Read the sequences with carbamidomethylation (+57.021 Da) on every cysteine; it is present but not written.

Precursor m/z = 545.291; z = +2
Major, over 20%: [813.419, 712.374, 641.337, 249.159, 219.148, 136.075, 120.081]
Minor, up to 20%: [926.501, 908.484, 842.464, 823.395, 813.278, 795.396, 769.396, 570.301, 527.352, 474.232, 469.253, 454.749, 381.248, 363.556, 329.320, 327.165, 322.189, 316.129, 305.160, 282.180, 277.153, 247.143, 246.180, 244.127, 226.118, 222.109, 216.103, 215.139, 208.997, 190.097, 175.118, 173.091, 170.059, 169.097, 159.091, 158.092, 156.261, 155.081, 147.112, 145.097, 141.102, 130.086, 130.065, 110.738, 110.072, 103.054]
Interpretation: YLTAATFFR
Confidence in the match: 99%
Modifications: none; Cleavages seen: 8 of 8; Neutral mass: 1088.567 Da
Peak identities:
* 120.081 = F immonium
* 136.075 = Y immonium
* 145.097 = int. TA-CO
* 155.081 = int. TA-H2O
* 158.092 = y1-NH3
* 173.091 = int. TA
* 175.118 = y1
* 215.139 = int. LT
* 226.118 = int. TAA-H2O
* 244.127 = int. TAA
* 249.159 = a2
* 277.153 = b2
* 305.160 = y2-NH3
* 322.189 = y2
* 454.749 = y8-H2O²⁺
* 469.253 = y3
* 570.301 = y4
* 641.337 = y5
* 712.374 = y6
* 813.419 = y7
* 926.501 = y8

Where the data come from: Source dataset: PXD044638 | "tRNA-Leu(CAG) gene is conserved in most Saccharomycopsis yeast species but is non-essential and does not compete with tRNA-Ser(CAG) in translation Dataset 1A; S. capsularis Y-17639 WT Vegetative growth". Species sampled: Saccharomycopsis capsularis. Recorded for this sample: strain: NRRL Y-17639; genotype: wild type; material: cells; medium: YPD agar; time: vegetative growth, 3 days. Peptides were generated by digestion with trypsin. Data were collected on Q Exactive. Peaks come from MaxQuant's processed lists, in which most multiply charged fragments are given as 1+.